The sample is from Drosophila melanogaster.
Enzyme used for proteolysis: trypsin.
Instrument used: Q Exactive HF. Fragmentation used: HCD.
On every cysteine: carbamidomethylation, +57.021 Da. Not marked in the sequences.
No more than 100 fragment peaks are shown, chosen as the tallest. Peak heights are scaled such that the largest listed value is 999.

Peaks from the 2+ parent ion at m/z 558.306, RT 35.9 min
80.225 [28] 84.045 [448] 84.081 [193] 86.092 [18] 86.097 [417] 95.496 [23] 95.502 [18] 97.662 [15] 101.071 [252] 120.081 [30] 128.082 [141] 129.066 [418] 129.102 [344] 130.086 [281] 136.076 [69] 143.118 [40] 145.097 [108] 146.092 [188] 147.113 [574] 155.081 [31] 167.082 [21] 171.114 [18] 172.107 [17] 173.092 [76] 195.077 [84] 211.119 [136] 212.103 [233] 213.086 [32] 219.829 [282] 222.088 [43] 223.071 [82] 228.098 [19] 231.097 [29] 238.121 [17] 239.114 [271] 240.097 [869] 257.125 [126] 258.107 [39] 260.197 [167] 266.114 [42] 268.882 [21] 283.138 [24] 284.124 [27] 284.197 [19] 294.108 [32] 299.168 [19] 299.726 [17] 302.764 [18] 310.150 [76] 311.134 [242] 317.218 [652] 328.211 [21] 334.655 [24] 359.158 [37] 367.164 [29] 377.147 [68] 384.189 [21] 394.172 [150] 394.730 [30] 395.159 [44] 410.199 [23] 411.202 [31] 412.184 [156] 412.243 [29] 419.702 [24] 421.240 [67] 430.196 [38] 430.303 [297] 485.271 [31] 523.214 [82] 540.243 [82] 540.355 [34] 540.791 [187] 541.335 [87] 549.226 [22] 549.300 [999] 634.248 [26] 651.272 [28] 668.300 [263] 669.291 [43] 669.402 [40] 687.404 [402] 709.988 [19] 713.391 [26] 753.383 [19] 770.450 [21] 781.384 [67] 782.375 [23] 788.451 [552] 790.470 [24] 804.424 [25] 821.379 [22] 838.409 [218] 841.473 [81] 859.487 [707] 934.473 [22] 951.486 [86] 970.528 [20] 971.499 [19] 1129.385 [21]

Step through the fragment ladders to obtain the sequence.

Charge 2+ and m/z 558.306 put the neutral mass of the precursor at 1114.597 Da.

y-ion ladder, read starting at the C-terminus, from H2O plus a proton (19.018):
y1 147.113: +128.095 = K
y2 260.197: +113.084 = L/I
y3 317.218: +57.021 = G
y4 430.303: +113.085 = L/I
y6 687.404: +257.101 = possibly A + W, or C(+57.02) + P, or E + Q (order not shown)
y7 788.451: +101.047 = T
y8 859.487: +71.036 = A
Between the last y ion and the whole peptide (MH+): 256.12 = perhaps Q + Q

Putting the steps together: [gap 256.12]AT[gap 257.101]LGLK. This is not a full sequence. L = Leu or Ile.

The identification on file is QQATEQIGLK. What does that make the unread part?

256.12 Da is QQ, whose residues add up to 256.117.
257.101 Da is EQ, whose residues add up to 257.101.
Total: 1114.598 Da calculated, 1114.597 Da from the precursor.

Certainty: very strong
Peak identities: 549.30 [parent-H2O++]; 240.10 [b2-NH3]; 859.49 [y8]; 317.22 [y3]; 147.11 [y1]; 788.45 [y7]; 84.05 [immonium E-H2O]; 86.10 [immonium L/I]; 687.40 [y6]; 129.10 [y1-H2O]; 430.30 [y4]; 130.09 [y1-NH3]; 239.11 [b2-H2O]; 668.30 [b6-H2O]; 101.07 [a1]; 311.13 [b3-NH3]; 838.41 [b8-H2O]; 84.08 [immonium K-NH3]; 260.20 [y2]; 412.18 [b4-NH3]; 257.13 [b2]; 145.10 [internal AT-CO]; 541.34 [y5-NH3]; 951.49 [b9-H2O]; 540.24 [b5-H2O]; 841.47 [y8-H2O]; 173.09 [internal AT]; 310.15 [b3-H2O]; 421.24 [y8-H2O++]; 781.38 [b7-H2O]; 669.29 [b6-NH3]; 143.12 [internal IG-CO]; 258.11 [internal EQ]; 430.20 [internal QATE]; 359.16 [internal TEQ]; 213.09 [internal TE-H2O]; 485.27 [y9-H2O++]; 411.20 [b4-H2O]; 155.08 [internal AT-H2O]; 394.73 [y7++]; 231.10 [internal TE]; 782.38 [b7-NH3]; 970.53 [y9-NH3]; 284.20 [internal IGL]; 171.11 [internal IG]